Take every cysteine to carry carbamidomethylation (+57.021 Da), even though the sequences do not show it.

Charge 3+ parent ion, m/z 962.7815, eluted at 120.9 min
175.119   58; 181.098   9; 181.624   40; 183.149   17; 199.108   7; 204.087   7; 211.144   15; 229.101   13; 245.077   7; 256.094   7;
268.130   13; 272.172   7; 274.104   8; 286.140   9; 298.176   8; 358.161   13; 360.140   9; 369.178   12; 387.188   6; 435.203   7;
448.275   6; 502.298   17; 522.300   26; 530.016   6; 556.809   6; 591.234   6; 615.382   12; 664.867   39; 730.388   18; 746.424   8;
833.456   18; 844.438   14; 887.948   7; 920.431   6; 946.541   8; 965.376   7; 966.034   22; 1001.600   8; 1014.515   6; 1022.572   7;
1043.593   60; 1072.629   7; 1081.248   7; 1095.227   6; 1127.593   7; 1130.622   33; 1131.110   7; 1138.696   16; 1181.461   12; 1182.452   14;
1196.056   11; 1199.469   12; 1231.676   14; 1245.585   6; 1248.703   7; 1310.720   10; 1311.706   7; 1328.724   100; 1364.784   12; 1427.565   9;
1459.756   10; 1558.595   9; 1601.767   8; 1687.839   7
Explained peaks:
- 181.10: int PT-H2O
- 183.15: int PL-CO
- 199.11: int PT
- 211.14: int PL
- 229.10: int PM
- 256.09: b(3)-H2O
- 268.13: int PTS-H2O
- 274.10: b(3)
- 286.14: int PTS
- 298.18: int SPL
- 360.14: int PMM
- 369.18: b(4)-H2O
- 387.19: b(4)
- 502.30: y(4)
- 522.30: y(9)++
- 556.81: y(10)-H2O++
- 615.38: y(5)
- 664.87: y(12)++
- 730.39: y(13)++
- 746.42: y(6)
- 833.46: y(7)
- 844.44: y(15)++
- 887.95: y(16)++
- 946.54: y(8)
- 965.38: b(9)
- 1043.59: y(9)
- 1130.62: y(10)
- 1181.46: b(11)-H2O
- 1182.45: b(11)-NH3
- 1199.47: b(11)
- 1231.68: y(11)
- 1310.72: y(12)-H2O
- 1311.71: y(12)-NH3
- 1328.72: y(12)
- 1427.57: b(13)
- 1459.76: y(13)
- 1558.60: b(14)
Likeliest peptide: DASLMDMNSFSPMMPTSPLSMINQIK
Est. probability: 99%
Mods: none
Molecular formula: C122H200N30O40S5
Theoretical neutral mass: 2885.3142 Da
Explained intensity: 66%
Bond coverage: 15 of 25
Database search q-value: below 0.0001

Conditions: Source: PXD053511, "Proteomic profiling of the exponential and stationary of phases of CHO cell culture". Sample from Cricetulus griseus. The sample: strain: CHO-K1GS (non-antibody producing); material: cell pellet; medium: CD FortiCHO with 4 mM L-glutamine; treatment: cycloheximide before harvest; dose: 100 µg/ml for 5 min; time: 96 h (exponential phase). Enzymatic digestion was performed using trypsin. Spectra were acquired by HCD fragmentation; the instrument was Orbitrap Eclipse.